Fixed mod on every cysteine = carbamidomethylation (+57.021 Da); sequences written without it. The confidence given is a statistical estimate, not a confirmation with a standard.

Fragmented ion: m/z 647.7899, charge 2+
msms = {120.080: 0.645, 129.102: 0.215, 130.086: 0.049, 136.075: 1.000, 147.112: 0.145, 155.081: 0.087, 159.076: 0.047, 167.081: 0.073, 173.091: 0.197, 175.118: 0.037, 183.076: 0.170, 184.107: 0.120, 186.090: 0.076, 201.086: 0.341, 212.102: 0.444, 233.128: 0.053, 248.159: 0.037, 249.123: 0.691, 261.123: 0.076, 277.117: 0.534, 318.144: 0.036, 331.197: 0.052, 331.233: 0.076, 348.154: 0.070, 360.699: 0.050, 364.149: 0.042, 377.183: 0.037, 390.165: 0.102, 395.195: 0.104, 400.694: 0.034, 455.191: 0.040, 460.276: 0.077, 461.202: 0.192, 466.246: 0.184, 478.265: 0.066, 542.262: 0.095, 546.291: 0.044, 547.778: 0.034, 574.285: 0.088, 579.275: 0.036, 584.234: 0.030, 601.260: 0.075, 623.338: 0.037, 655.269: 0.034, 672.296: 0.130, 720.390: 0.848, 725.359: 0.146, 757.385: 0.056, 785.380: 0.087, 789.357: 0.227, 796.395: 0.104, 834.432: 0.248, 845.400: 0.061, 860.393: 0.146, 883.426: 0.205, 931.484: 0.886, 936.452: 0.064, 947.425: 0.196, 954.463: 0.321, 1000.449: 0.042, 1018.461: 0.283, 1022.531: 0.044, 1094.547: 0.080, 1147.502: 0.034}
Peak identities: 147.112 y1 +K | 248.159 y2 +T | 395.195 y3 +M(ox) | 542.262 y4 +F | 789.357 y6 +GW(kyn) | 860.393 y7 +A | 947.425 y8 +S | 1018.461 y9 +A | 1147.502 y10 +E | 277.117 b2 +FE | 348.154 b3 +A | 129.102 y1-H2O | 130.086 y1-NH3 | 331.197 y3-CH4SO | 377.183 y3-H2O | 478.265 y4-CH4SO | 725.359 y6-CH4SO | 796.395 y7-CH4SO | 883.426 y8-CH4SO | 954.463 y9-CH4SO | 1000.449 y9-H2O | 249.123 a2 | 120.080 imm(F)
Candidates:
1. FEASAGW(kyn)FM(ox)TK: 90%
PTMs: oxidation to kynurenine on W7 and oxidation on M9; Elemental formula: C59H83N13O18S; Calculated mass: 1293.5700 Da; Mass error: -3.6 ppm; Backbone bonds with an ion: 9 of 10; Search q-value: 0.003; Organism: Flavobacterium johnsoniae; Neutral mass: 1293.565 Da

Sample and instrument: The sample analysed here came from Flavobacterium johnsoniae UW101. Sample details: strain: UW101; extract: SDS-PAGE gel bands, trypsin digest. enzyme=trypsin. Data were collected on Orbitrap Fusion Lumos.